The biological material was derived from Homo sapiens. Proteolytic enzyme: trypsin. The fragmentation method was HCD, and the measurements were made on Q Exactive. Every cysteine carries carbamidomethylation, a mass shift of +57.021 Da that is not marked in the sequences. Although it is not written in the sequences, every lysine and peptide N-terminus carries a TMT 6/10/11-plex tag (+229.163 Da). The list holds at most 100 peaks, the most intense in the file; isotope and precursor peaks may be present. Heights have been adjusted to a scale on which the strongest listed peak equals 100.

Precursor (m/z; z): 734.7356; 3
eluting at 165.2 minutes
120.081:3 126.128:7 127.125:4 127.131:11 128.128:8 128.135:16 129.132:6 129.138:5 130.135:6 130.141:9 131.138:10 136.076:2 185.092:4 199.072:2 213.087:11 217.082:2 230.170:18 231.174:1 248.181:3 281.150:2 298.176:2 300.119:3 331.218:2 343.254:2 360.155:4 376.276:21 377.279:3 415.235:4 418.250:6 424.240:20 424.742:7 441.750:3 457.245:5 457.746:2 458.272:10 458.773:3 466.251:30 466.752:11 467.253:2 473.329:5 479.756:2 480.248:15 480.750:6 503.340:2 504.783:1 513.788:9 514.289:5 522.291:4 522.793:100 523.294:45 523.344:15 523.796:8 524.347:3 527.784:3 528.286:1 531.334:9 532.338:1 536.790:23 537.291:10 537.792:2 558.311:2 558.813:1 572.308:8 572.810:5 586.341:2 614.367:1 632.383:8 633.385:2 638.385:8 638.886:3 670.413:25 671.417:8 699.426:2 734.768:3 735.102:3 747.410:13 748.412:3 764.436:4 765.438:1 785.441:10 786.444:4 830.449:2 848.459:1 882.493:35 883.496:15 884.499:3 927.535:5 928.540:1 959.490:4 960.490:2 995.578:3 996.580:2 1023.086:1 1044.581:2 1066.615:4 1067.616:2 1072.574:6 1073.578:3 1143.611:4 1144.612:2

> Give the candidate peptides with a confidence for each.
TSITDM[Oxidation]ELALPDFFK [90%]

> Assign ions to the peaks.
120.081 [F immonium]; 126.128 [reporter ion]; 127.125 [reporter ion]; 127.131 [reporter ion]; 128.128 [reporter ion]; 128.135 [reporter ion]; 129.132 [reporter ion]; 129.138 [reporter ion]; 130.135 [reporter ion]; 130.141 [reporter ion]; 131.138 [reporter ion]; 230.170 [intact tag]; 231.174 [intact tag isotope]; 331.218 [b(1)]; 360.155 [int. PDF]; 376.276 [y(1)]; 377.279 [y(1) isotope]; 418.250 [b(2)]; 441.750 [y(5)^2]; 503.340 [a(3)]; 523.344 [y(2)]; 524.347 [y(2) isotope]; 531.334 [b(3)]; 532.338 [b(3) isotope]; 614.367 [b(4)-H2O]; 632.383 [b(4)]; 633.385 [b(4) isotope]; 670.413 [y(3)]; 671.417 [y(3) isotope]; 747.410 [b(5)]; 748.412 [b(5) isotope]; 785.441 [y(4)]; 786.444 [y(4) isotope]; 830.449 [b(6)-CH4SO]; 882.493 [y(5)]; 883.496 [y(5) isotope]; 884.499 [y(5) 2nd isotope]; 959.490 [b(7)-CH4SO]; 960.490 [b(7)-CH4SO isotope]; 995.578 [y(6)]; 996.580 [y(6) isotope]; 1066.615 [y(7)]; 1067.616 [y(7) isotope]; 1072.574 [b(8)-CH4SO]; 1073.578 [b(8)-CH4SO isotope]; 1143.611 [b(9)-CH4SO]; 1144.612 [b(9)-CH4SO isotope]

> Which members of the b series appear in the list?
b1, b2, b3, b4 and b5.

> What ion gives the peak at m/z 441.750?
That peak, m/z 441.750, is y(5)^2: the last 5 residues (PDFFK), charge 2+.